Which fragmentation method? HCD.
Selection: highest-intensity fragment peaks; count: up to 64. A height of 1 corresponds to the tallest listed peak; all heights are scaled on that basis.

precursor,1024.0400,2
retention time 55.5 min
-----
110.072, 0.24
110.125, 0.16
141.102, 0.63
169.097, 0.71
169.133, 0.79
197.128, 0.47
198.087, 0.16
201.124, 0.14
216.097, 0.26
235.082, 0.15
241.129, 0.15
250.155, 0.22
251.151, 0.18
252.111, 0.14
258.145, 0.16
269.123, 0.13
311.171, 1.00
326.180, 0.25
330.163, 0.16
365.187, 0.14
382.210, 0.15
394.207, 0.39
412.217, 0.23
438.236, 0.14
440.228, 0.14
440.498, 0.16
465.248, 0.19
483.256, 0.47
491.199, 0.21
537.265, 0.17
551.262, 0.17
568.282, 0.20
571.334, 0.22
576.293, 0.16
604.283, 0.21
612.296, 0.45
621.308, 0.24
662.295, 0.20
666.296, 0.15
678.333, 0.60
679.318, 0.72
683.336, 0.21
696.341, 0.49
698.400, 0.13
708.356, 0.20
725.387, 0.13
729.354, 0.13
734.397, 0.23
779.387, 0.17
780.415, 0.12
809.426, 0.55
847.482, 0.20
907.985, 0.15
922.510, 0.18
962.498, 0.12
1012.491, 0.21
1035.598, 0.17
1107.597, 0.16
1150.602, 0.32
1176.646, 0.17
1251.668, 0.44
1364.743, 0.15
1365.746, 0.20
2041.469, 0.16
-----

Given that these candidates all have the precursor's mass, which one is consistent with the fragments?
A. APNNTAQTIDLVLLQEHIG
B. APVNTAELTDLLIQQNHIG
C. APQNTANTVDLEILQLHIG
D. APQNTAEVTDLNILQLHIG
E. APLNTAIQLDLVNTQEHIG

Choice B, APVNTAELTDLLIQQNHIG. Matched b and y ions stand at 2 for A, 14 for B, 2 for C, 2 for D and 2 for E.

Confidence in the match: 0.99
Assigned peaks: 110.072 -> immonium H | 141.102 -> a2 | 169.097 -> b2 | 169.133 -> internal-PV-CO | 197.128 -> internal-PV | 198.087 -> internal-NT-H2O | 216.097 -> internal-NT | 250.155 -> b3-H2O | 251.151 -> internal-HI | 252.111 -> internal-NH | 311.171 -> internal-PVN | 326.180 -> y3 | 330.163 -> internal-LTD | 365.187 -> b4-NH3 | 382.210 -> b4 | 412.217 -> internal-PVNT | 440.228 -> y4 | 465.248 -> b5-H2O | 483.256 -> b5 | 537.265 -> b6-NH3 | 551.262 -> y5-NH3 | 568.282 -> y5 | 612.296 -> internal-PVNTAE | 679.318 -> y6-NH3 | 683.336 -> b7 | 696.341 -> y6 | 779.387 -> b8-NH3 | 809.426 -> y7 | 922.510 -> y8 | 1012.491 -> b10 | 1035.598 -> y9 | 1251.668 -> y11 | 1364.743 -> y12 | 1365.746 -> y12+i